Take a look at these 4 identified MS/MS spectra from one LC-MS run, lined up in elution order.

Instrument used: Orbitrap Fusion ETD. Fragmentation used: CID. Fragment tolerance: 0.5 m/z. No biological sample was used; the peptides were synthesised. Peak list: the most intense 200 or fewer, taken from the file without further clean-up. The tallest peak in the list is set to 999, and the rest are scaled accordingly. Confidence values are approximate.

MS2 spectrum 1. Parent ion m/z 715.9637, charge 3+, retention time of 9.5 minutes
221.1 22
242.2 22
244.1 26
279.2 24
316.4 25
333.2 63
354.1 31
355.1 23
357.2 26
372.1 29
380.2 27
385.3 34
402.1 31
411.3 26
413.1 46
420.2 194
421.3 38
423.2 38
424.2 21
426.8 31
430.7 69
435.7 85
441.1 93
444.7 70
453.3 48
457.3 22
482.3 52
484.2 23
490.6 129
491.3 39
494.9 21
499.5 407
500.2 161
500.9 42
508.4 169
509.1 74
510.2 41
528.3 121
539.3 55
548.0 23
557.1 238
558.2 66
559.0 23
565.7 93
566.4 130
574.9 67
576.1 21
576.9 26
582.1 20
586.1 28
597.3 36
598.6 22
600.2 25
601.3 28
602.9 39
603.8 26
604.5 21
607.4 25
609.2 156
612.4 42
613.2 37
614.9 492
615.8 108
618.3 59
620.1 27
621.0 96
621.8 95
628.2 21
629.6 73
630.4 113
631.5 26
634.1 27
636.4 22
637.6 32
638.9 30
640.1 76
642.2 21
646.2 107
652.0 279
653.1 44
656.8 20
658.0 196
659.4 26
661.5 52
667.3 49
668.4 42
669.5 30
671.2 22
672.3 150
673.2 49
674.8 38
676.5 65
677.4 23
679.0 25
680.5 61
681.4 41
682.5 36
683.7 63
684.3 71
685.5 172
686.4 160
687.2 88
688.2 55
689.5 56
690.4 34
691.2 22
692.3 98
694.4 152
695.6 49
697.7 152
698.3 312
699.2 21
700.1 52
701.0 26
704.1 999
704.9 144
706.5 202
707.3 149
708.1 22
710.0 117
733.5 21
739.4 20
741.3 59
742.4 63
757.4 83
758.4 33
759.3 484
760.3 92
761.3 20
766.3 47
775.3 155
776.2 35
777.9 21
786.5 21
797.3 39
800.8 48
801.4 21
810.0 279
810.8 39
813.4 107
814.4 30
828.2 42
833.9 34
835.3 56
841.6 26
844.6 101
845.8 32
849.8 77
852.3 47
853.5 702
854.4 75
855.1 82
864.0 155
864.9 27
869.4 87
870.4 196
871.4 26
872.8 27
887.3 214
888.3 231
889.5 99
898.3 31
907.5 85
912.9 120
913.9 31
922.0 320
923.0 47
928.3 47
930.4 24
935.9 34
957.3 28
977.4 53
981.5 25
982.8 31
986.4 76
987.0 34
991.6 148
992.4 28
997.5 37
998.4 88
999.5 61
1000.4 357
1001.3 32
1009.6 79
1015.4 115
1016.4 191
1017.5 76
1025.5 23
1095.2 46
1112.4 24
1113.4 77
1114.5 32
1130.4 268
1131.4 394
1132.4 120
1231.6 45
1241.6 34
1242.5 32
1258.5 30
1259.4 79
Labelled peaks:
- y3 +GEK, 333.2
- y4 +S, 420.2
- y6 +DH, 672.3
- y7 +S, 759.3
- y8 +Q, 887.3
- y9 +Q, 1015.4
- y9^2+, 508.4
- y10 +D, 1130.4
- y10^2+, 565.7
- y11 +Q, 1258.5
- y14^2+ +SC[Carbamidomethyl]L, 810.0
- y15^2+ +S, 853.5
- y16^2+ +H, 922.0
- y16^3+, 614.9
- b4, 441.1
- b5 +S, 528.3
- b7 +SC[Carbamidomethyl], 775.3
- b8 +L, 888.3
- b9 +Q, 1016.4
- b10 +D, 1131.4
- b10^2+, 566.4
- b11 +Q, 1259.4
- b11^2+, 630.4
- b12^2+ +Q, 694.4
- b15^2+ +SDH, 864.0
- b16^2+ +S, 907.5
- b18^2+ +GE, 1000.4
- y8-18, 869.4
- b12-18^2+, 685.5
- y5 or b10-18^2+, 557.1
- b8-18 or y8-17, 870.4
- b9-18 or y9-17, 998.4
- parent-18^3+, 710.0
- y4 13C, 421.3
- y6 13C, 673.2
- y7 13C, 760.3
- b7 13C, 776.2
- b8 13C, 889.5
- b9 13C, 1017.5
- b10 13C, 1132.4
Peptide call: SSEHSSC[Carbamidomethyl]LQDQQSDHSGEK, 99%
Molecular formula: C82H128N28O38S
Calculated monoisotopic mass: 2144.8665 Da
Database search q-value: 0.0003

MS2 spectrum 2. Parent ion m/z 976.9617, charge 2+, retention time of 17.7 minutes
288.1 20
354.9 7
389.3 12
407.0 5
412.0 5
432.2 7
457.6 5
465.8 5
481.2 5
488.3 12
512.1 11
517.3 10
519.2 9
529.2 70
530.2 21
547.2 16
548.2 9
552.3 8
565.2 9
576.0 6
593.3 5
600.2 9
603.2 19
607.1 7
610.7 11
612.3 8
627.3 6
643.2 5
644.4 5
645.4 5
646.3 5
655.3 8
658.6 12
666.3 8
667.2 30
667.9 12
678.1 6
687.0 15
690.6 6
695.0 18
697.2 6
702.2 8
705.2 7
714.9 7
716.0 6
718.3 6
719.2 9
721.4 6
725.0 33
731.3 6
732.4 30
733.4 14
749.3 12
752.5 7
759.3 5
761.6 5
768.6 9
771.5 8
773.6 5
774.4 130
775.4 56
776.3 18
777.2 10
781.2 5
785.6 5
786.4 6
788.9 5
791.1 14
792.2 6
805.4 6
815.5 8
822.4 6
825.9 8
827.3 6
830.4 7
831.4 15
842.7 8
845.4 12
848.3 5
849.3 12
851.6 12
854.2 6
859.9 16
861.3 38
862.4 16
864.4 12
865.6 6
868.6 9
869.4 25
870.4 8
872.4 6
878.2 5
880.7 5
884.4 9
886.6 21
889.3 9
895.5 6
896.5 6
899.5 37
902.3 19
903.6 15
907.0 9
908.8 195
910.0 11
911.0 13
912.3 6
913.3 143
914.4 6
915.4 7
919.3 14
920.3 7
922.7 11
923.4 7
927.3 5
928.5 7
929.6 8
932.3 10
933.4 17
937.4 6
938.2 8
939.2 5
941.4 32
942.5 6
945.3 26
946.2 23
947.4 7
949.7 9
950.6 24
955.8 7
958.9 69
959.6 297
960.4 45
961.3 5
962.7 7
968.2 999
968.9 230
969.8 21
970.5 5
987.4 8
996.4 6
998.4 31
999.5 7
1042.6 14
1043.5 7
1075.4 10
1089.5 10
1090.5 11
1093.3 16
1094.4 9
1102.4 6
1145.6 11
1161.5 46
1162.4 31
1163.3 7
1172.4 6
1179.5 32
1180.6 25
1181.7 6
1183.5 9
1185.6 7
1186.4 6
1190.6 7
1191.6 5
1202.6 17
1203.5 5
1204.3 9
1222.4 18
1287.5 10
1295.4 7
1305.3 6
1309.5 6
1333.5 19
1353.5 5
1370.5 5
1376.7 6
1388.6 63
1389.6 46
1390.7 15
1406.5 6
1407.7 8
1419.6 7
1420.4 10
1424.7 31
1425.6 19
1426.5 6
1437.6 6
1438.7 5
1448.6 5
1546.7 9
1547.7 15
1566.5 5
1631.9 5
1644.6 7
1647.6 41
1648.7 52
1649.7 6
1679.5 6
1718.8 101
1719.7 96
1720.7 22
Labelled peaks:
- y4, 529.2
- y7 +SSA, 774.4
- y13, 1388.6
- y16 +TGT, 1647.6
- y17 +A, 1718.8
- y18^2+ +P, 908.8
- b12, 1179.5
- b15 +SSA, 1424.7
- y18-18^2+, 899.5
- b3-18, 288.1
- b12-18, 1161.5
- parent-18^2+, 968.2
- parent-17^2+, 968.9
- y4 13C, 530.2
- y7 13C, 775.4
- b12-18 13C, 1162.4
- b12 13C, 1180.6
- y13 13C, 1389.6
- b15 13C, 1425.6
- y16 13C, 1648.7
- y17 13C, 1719.7
Peptide call: HPATGTPTTTVDSSAPPC[Carbamidomethyl]R, 90%
Molecular formula: C80H129N25O30S
Calculated monoisotopic mass: 1951.9058 Da
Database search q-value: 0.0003

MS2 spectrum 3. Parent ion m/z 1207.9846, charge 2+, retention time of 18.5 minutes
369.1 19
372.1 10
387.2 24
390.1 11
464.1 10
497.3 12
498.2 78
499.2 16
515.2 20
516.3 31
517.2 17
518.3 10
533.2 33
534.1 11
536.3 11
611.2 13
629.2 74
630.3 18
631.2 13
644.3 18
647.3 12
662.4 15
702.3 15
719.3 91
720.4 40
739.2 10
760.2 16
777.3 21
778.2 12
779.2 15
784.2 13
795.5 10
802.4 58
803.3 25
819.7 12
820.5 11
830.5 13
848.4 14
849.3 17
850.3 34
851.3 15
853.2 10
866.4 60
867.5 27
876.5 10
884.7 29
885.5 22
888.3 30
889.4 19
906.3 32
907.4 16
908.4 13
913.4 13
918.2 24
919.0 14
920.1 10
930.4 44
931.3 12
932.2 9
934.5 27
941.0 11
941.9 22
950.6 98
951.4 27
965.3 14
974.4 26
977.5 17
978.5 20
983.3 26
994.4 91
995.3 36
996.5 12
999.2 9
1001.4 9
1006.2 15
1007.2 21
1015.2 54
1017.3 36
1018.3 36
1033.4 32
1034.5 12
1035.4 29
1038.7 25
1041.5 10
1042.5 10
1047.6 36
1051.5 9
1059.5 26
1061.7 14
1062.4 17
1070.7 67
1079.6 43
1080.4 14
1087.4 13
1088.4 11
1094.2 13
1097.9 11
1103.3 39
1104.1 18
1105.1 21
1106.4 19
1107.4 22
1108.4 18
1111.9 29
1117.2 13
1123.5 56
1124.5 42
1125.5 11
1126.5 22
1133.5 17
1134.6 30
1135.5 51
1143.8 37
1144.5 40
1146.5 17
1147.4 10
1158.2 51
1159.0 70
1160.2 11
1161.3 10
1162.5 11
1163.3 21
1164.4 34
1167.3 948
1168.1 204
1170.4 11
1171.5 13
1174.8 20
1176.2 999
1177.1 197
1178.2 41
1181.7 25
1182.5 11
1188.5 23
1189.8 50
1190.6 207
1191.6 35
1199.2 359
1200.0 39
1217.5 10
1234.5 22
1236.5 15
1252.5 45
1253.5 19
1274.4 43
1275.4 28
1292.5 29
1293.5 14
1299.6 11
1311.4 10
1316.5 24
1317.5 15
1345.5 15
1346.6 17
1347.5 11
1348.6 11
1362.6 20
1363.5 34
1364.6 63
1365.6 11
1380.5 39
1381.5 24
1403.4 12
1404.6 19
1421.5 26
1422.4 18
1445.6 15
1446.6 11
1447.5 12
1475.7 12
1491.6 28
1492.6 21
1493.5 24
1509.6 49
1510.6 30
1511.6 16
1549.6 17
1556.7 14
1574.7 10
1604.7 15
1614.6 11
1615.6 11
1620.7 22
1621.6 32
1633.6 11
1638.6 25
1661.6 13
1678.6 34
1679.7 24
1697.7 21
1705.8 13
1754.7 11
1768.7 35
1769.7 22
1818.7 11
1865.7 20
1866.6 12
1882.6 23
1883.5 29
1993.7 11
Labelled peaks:
- y4, 533.2
- y6 +GE, 719.3
- y7 +M[Oxidation], 866.4
- y8 +K, 994.4
- y9 +E, 1123.5
- y10 +E, 1252.5
- y11 +Q, 1380.5
- y12 +E, 1509.6
- y14 +MQ, 1768.7
- y15^2+ +M, 950.6
- b7, 906.3
- b8 +E, 1035.4
- b9 +Q, 1163.3
- b10 +E, 1292.5
- b11 +E, 1421.5
- y4-18, 515.2
- y10-18, 1234.5
- y11-17, 1363.5
- y12-18, 1491.6
- y13-17, 1620.7
- b4-18, 498.2
- b5-18, 629.2
- b7-18, 888.3
- b8-18, 1017.3
- b8-17, 1018.3
- b10-18, 1274.4
- b13-18, 1678.6
- b15-17, 1865.7
- parent-18^2+, 1199.2
- b4-18 13C, 499.2
- y4 13C, 534.1
- b5-18 13C, 630.3
- y6 13C, 720.4
- y7 13C, 867.5
- b7 13C, 907.4
- y8 13C, 995.3
- y9 13C, 1124.5
- y10 13C, 1253.5
- b10 13C, 1293.5
- y11 13C, 1381.5
- b11 13C, 1422.4
- y12 13C, 1510.6
- y14 13C, 1769.7
- b15-17 13C, 1866.6
Peptide call: EQEEMMQEQEEKM[Oxidation]GEQEEK, 99%
Molecular formula: C94H151N25O43S3
Calculated monoisotopic mass: 2413.9560 Da
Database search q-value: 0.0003

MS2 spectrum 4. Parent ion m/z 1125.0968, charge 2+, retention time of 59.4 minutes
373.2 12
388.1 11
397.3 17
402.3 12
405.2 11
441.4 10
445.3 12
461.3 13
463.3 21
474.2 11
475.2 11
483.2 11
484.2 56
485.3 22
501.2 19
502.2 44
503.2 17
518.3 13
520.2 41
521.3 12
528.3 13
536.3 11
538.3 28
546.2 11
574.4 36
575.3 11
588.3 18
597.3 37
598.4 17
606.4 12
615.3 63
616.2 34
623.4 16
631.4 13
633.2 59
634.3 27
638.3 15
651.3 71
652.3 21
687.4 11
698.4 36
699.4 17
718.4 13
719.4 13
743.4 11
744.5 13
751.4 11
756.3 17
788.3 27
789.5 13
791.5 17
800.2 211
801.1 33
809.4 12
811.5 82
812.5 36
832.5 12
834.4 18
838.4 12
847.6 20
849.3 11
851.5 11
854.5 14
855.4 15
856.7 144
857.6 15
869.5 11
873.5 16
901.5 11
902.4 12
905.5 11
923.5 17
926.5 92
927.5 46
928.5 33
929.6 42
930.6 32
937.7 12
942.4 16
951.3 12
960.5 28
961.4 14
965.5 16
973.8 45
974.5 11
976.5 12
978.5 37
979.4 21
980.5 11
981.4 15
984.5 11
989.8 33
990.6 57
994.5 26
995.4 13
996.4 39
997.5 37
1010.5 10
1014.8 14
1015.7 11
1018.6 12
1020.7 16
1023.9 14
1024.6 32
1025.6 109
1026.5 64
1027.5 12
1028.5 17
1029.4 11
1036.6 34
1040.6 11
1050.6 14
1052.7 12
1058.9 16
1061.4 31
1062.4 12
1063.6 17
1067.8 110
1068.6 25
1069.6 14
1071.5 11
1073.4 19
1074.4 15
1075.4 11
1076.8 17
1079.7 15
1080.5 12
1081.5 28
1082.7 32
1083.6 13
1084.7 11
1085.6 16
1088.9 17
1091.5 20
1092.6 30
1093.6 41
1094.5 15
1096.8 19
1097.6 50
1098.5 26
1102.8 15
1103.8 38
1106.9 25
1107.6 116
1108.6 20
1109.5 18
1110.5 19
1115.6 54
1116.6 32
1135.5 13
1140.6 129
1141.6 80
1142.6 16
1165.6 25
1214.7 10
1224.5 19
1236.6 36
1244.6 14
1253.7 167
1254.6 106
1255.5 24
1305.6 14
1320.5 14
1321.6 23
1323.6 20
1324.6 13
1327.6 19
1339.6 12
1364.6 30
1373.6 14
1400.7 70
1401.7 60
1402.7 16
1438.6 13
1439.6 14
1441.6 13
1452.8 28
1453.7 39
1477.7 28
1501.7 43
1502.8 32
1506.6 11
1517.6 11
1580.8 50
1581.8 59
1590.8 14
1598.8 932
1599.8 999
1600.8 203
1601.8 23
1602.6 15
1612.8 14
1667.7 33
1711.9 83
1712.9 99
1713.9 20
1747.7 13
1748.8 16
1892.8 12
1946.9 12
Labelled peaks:
- y4, 484.2
- y5 +I, 597.3
- y6 +T, 698.4
- y7 +L, 811.5
- y8 +D, 926.5
- y9 +V, 1025.6
- y10 +D, 1140.6
- y11 +L, 1253.7
- y12 +F, 1400.7
- y13 +T, 1501.7
- y14 +P, 1598.8
- y14^2+, 800.2
- y15 +L, 1711.9
- y15^2+, 856.7
- y19^2+, 1067.8
- b5, 538.3
- b6 +L, 651.3
- b9 +PTF, 996.4
- b12 +LDV, 1323.6
- y11-17, 1236.6
- y14-18, 1580.8
- y14-17, 1581.8
- b5-18, 520.2
- b6-18, 633.2
- b9-18, 978.5
- y4 13C, 485.3
- b5-18 13C, 521.3
- y5 13C, 598.4
- b6 13C, 652.3
- y6 13C, 699.4
- y7 13C, 812.5
- y8 13C, 927.5
- y9 13C, 1026.5
- y10 13C, 1141.6
- y11 13C, 1254.6
- b12 13C, 1324.6
- y12 13C, 1401.7
- y13 13C, 1502.8
- y14 13C, 1599.8
- y15 13C, 1712.9
Peptide call: DSTSFLPTFLDVDLTISHIK, 90%
Molecular formula: C103H161N23O33
Calculated monoisotopic mass: 2248.1627 Da
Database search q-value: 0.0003